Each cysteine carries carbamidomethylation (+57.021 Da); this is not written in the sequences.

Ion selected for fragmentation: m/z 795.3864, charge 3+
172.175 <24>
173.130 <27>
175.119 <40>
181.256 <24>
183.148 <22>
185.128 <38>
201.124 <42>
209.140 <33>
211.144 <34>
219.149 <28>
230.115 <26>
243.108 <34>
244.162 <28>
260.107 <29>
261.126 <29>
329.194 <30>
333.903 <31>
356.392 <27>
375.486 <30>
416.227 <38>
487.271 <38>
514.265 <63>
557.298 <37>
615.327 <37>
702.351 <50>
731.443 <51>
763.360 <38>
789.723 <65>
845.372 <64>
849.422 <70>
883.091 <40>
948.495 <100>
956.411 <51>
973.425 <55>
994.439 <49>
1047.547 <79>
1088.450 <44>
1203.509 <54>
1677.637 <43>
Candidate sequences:
1. ALSNQPIVTVSADDQDDTANGPR, 90%
Mods: none
Calculated mass: 2383.1252 Da
Precursor error: +5.1 ppm
Bonds covered: 9 of 22
Protein match: Cadherin-11 (Cdh11, P55288)
Location: 504-526
Organism: Mus musculus
Measured neutral mass: 2383.137 Da
Peaks accounted for: y1 at 175.119; y3 at 329.194; y6 at 615.327; y8 at 845.372; y9 at 973.425; y10 at 1088.450; y11 at 1203.509; b2 at 185.128; b5 at 514.265; y9-NH3 at 956.411; a3 at 244.162; internal-ANG at 243.108

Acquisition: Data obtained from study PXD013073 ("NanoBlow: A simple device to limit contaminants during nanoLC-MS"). The sample was taken from Mus musculus. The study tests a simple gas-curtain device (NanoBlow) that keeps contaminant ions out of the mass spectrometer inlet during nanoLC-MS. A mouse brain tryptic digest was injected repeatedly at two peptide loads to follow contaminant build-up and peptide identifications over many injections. The proteins were cleaved with trypsin. Tandem mass spectra were obtained on Q Exactive by means of HCD fragmentation.